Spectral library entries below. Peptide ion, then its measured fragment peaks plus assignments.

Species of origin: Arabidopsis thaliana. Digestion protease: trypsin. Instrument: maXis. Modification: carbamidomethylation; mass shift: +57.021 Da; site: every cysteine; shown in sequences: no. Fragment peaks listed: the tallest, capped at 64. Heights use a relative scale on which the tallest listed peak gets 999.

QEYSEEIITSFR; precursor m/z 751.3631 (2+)
> {742.358, 999} = p-H2O(2+)
> {510.266, 643} = y4
> {748.425, 557}
> {736.433, 552} = y6
> {1081.550, 536} = y9
> {748.893, 510}
> {1245.631, 474}
> {623.353, 449} = y5
> {865.476, 434} = y7
> {1244.607, 392} = y10
> {753.446, 366}
> {748.360, 352}
> {1269.614, 288}
> {990.529, 280}
> {994.508, 275}
> {346.124, 249} = internal-SEE
> {473.177, 249}
> {1063.545, 220} = y9-H2O
> {755.391, 210}
> {411.203, 201}
> {1141.652, 191}
> {402.159, 188}
> {749.265, 185} = b6-NH3
> {956.521, 179}
> {776.447, 178}
> {240.099, 172} = b2-H2O
> {389.178, 166}
> {410.232, 165}
> {683.839, 159}
> {505.260, 159}
> {215.139, 151}
> {621.299, 151}
> {874.505, 149}
> {974.530, 149}
> {832.444, 149}
> {404.145, 148} = b3-NH3
> {1021.521, 147}
> {638.296, 143}
> {829.461, 138}
> {878.421, 138}
> {628.381, 136}
> {747.908, 135}
> {988.528, 135}
> {688.332, 134}
> {770.383, 132}
> {943.461, 132}
> {569.216, 130}
> {634.330, 129}
> {373.169, 129}
> {753.329, 128}
> {818.410, 128}
> {490.196, 127} = b4-H2O
> {330.145, 126}
> {636.346, 125}
> {572.771, 124}
> {545.768, 124}
> {1034.575, 124}
> {293.120, 124}
> {885.463, 124}
> {646.268, 123}
> {926.447, 121}
> {437.213, 120}
> {838.401, 120}
> {322.187, 119} = y2
Posterior probability: 0.99

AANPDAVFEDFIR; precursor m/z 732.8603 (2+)
> {826.410, 999} = y6
> {996.523, 423} = y8
> {1209.597, 366} = y10 isotope
> {925.475, 354} = y7
> {1208.603, 344} = y10
> {679.339, 323} = y5
> {1111.534, 264} = y9
> {604.800, 243} = y10(2+)
> {730.369, 167}
> {435.274, 165} = y3
> {284.122, 162} = internal-PDA
> {452.178, 160} = b5-NH3
> {342.203, 160}
> {735.384, 154}
> {686.382, 143}
> {550.293, 142} = y4
> {816.458, 127}
> {1091.664, 123}
> {522.262, 123}
> {1404.646, 120}
> {353.146, 119}
> {383.194, 117} = internal-PDAV
> {915.563, 117}
> {923.430, 113}
> {251.103, 106}
> {601.257, 105}
> {258.109, 104}
> {730.460, 100}
> {286.139, 98} = internal-DAV
> {531.736, 98}
> {852.403, 94}
> {718.363, 94}
> {1082.592, 90}
> {735.423, 90}
> {495.227, 87}
> {229.114, 87}
> {353.179, 87}
> {563.255, 87}
> {217.135, 86}
> {533.295, 84}
> {662.339, 83}
> {1132.551, 83}
> {216.096, 83}
> {668.306, 82}
> {497.238, 82}
> {282.105, 81}
> {464.253, 81}
> {410.232, 78}
> {701.290, 78}
> {713.362, 78}
> {541.298, 78}
> {585.258, 77}
> {212.104, 77}
> {713.409, 77}
> {561.275, 76}
> {665.340, 75}
> {440.284, 74}
> {288.206, 74} = y2
> {783.412, 74}
> {547.256, 73}
> {336.147, 73}
> {588.333, 73}
> {321.183, 72}
> {531.289, 72}
Posterior probability: 0.99

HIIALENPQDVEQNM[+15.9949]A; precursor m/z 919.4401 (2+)
> {766.835, 999}
> {917.424, 953}
> {924.487, 870}
> {791.440, 738} = b7
> {921.504, 683}
> {1047.440, 521} = y9
> {716.319, 387}
> {739.892, 377}
> {817.371, 339}
> {1359.686, 333} = b12
> {922.447, 331}
> {908.917, 292}
> {479.192, 284} = y4
> {810.856, 262}
> {1233.522, 254}
> {351.136, 250} = y3
> {1104.475, 249}
> {677.397, 241} = b6
> {801.351, 234}
> {809.351, 206}
> {608.236, 198} = y5
> {553.258, 194}
> {875.425, 190}
> {922.418, 185}
> {435.275, 179} = b4
> {522.269, 176}
> {590.230, 172} = y5-H2O
> {757.839, 170}
> {888.416, 166}
> {1231.655, 166}
> {909.406, 158}
> {989.446, 155}
> {1478.777, 153}
> {783.909, 151}
> {603.320, 150}
> {917.468, 148}
> {526.220, 148}
> {1334.563, 142}
> {1532.662, 137}
> {1487.760, 133} = b13
> {500.280, 132}
> {243.114, 129}
> {1601.785, 126} = b14
> {1435.609, 126}
> {899.439, 122}
> {844.887, 121}
> {902.922, 115}
> {889.403, 110}
> {364.232, 110} = b3
> {885.442, 109}
> {251.152, 103} = b2
> {274.119, 102}
> {1029.415, 99} = y9-H2O
> {866.913, 99}
> {523.769, 97}
> {865.902, 97} = b15-H2O(2+)
> {732.303, 95}
> {900.889, 95}
> {601.313, 94}
> {548.356, 93} = b5
> {856.444, 92}
> {878.931, 91}
> {917.534, 89}
> {314.142, 88}
Posterior probability: 0.99

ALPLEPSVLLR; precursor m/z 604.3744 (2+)
> {684.440, 999} = y6
> {813.482, 456} = y7
> {1023.620, 216} = y9
> {809.422, 185}
> {926.567, 180} = y8
> {964.545, 176}
> {340.188, 160} = internal-PLE
> {273.135, 119}
> {211.144, 107} = internal-LP
> {244.165, 83}
> {301.129, 72}
> {508.275, 66}
> {768.426, 64}
> {512.314, 62} = y9(2+)
> {284.102, 60}
> {457.281, 60}
> {401.184, 59}
> {400.198, 56}
> {261.124, 53}
> {908.491, 52}
> {310.214, 52}
> {413.201, 51} = internal-EPSV
> {587.388, 50} = y5
> {419.193, 45}
> {321.172, 44}
> {655.343, 43}
> {721.395, 42}
> {667.413, 37} = y6-NH3
> {283.122, 37}
> {345.215, 34}
> {946.538, 33}
> {531.305, 33}
> {532.279, 32}
> {312.188, 32}
> {602.355, 32}
> {789.375, 32}
> {478.267, 31}
> {294.180, 30}
> {284.158, 30} = internal-PSV
> {245.129, 30}
> {796.476, 30}
> {332.161, 28}
> {367.199, 28}
> {703.380, 27}
> {490.264, 27}
> {514.273, 27}
> {593.347, 27}
> {369.249, 26}
> {417.212, 26}
> {256.111, 25}
> {397.244, 25} = internal-PSVL
> {342.723, 25} = y6(2+)
> {868.499, 24}
> {586.820, 24}
> {500.355, 24} = y4
> {432.220, 24}
> {558.327, 24}
> {341.202, 24}
> {386.185, 24}
> {712.367, 24}
> {325.158, 23}
> {278.153, 23}
> {395.196, 23}
> {401.290, 23} = y3
Posterior probability: 0.99